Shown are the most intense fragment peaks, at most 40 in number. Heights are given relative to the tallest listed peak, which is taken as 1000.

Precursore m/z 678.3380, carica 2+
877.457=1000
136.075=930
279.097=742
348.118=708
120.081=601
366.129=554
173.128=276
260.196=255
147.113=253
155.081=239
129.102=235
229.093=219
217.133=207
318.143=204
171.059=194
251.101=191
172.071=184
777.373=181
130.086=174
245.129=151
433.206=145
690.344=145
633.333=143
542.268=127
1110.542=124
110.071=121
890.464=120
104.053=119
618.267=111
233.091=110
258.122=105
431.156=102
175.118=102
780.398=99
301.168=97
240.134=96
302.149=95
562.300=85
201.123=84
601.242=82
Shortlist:
1. YDSIPFANGMIK (confidence 99%)
Chemical formula: C62H94N14O18S; Precursor mass error: +1.7 ppm; Intensity explained: 73%; Order taken from the database: Y1-D2, N8-M10
Annotated peaks:
877.457=1000 y8
136.075=930 Imm-Y
279.097=742 b2
348.118=708 b3-H2O
120.081=601 Imm-F
366.129=554 b3
173.128=276 int SI-CO
260.196=255 y2
147.113=253 y1
155.081=239 unknown
129.102=235 y1-H2O
229.093=219 unknown
217.133=207 int PF-CO
318.143=204 unknown
171.059=194 unknown
251.101=191 a2
172.071=184 int NG
777.373=181 unknown
130.086=174 y1-NH3
245.129=151 int PF
433.206=145 unknown
690.344=145 unknown
633.333=143 y6
542.268=127 unknown
1110.542=124 unknown
110.071=121 unknown
890.464=120 unknown
104.053=119 Imm-M
618.267=111 int PFANGM
233.091=110 unknown
258.122=105 unknown
431.156=102 unknown
175.118=102 unknown
780.398=99 y7
301.168=97 unknown
240.134=96 unknown
302.149=95 unknown
562.300=85 y5
201.123=84 int SI
601.242=82 unknown

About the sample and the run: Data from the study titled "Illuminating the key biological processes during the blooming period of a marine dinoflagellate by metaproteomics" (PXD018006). Taxon: Prorocentrum donghaiense. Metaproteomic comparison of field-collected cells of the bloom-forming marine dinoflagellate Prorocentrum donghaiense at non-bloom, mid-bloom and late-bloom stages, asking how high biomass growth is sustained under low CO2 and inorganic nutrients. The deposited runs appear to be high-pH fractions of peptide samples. Proteolysis was carried out with trypsin. Spectra were acquired by HCD fragmentation; the instrument was Q Exactive HF.